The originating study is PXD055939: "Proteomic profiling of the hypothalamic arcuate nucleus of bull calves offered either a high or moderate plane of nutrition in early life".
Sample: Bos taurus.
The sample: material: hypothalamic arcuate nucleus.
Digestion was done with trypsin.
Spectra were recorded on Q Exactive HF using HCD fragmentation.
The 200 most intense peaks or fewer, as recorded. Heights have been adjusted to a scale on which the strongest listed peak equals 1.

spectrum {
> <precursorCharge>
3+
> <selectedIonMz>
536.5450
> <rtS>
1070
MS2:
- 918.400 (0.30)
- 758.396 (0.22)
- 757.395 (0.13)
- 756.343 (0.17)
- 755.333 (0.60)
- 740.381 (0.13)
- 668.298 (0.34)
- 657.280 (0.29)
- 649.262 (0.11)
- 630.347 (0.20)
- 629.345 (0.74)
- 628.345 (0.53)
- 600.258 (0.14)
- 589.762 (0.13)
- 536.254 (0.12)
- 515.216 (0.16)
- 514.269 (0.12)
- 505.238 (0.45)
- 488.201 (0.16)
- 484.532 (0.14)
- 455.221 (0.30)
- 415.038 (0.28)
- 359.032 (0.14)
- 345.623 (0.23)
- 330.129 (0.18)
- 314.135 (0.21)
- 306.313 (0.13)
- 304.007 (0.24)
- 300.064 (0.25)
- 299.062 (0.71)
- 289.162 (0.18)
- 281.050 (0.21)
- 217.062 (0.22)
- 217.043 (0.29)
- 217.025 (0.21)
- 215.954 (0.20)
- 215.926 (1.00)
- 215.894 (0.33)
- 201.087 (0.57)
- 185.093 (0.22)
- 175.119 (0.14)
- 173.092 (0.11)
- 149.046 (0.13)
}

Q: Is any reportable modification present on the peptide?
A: Yes. To be listed: oxidation on M1 and oxidation on M2.

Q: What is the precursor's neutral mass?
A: 1606.613 Da = 3 × (m/z − 1.00728).

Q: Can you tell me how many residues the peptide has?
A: Number of residues: 13.

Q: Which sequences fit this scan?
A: M(+15.99)M(+15.99)NGSHYSYSENR (0.99)

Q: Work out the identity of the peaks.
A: 175.119 = y(1); 289.162 = y(2); 345.623 = b(6)++; 505.238 = y(4); 515.216 = precursor-CH4SO+++; 600.258 = y(10)++; 657.280 = y(11)++; 668.298 = y(5); 755.333 = y(6); 918.400 = y(7)

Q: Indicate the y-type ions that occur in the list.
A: y1, y2, y4, y5, y6, y7, y10 and y11.

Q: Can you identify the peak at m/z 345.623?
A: At m/z 345.623 the ion is b(6)++, which denotes the first 6 residues (MMNGSH), charge 2+.